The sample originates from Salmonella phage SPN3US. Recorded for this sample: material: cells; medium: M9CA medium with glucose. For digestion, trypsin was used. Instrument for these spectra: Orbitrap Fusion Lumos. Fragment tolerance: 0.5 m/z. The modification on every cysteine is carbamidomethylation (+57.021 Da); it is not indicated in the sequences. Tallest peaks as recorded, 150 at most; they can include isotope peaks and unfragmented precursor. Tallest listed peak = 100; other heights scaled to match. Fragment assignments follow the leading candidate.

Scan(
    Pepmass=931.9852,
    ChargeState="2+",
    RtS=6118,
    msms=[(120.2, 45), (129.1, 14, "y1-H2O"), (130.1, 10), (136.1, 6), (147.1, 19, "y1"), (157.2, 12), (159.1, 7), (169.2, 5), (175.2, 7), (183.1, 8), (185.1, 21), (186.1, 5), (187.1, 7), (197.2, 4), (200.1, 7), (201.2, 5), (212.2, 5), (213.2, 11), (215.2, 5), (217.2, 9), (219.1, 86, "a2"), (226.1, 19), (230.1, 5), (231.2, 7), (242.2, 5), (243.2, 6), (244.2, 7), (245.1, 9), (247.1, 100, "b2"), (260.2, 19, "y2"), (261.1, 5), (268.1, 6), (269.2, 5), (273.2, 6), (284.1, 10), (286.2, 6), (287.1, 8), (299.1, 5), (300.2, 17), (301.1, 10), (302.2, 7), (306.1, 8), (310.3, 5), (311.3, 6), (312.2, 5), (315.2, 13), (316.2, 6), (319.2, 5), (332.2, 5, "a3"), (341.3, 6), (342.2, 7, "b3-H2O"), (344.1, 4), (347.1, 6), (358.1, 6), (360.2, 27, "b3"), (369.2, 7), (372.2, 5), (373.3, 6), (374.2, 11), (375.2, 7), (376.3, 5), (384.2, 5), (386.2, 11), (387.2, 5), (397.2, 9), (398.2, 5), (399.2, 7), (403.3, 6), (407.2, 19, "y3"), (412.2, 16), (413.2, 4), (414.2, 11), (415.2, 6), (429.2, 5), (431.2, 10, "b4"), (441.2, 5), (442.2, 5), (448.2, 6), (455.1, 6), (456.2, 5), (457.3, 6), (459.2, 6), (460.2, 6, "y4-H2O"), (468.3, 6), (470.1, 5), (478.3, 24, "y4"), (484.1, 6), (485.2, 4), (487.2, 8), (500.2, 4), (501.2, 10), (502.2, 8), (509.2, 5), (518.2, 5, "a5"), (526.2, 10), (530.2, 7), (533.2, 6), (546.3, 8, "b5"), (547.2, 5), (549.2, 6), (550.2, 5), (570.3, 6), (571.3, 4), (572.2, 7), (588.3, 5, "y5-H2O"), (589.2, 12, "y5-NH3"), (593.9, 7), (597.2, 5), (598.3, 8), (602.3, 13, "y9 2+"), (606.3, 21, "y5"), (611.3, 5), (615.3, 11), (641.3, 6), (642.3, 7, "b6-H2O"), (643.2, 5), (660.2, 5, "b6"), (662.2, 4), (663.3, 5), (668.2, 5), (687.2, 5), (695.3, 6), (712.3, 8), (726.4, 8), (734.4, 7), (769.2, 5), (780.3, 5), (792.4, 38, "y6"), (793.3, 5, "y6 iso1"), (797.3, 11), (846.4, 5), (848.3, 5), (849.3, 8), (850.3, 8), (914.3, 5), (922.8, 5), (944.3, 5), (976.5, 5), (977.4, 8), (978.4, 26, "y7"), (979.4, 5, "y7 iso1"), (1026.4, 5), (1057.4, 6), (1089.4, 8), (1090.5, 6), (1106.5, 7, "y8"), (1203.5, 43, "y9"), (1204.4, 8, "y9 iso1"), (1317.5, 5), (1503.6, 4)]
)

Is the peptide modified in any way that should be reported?
The answer is no.

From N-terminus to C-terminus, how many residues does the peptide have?
Its length is 15 residues.

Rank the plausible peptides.
- FVIADNPQWWQAFLK (confidence 99%)

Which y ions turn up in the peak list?
y1, y2, y3, y4, y5, y6, y7, y8 and y9.

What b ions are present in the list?
b2, b3, b4, b5 and b6.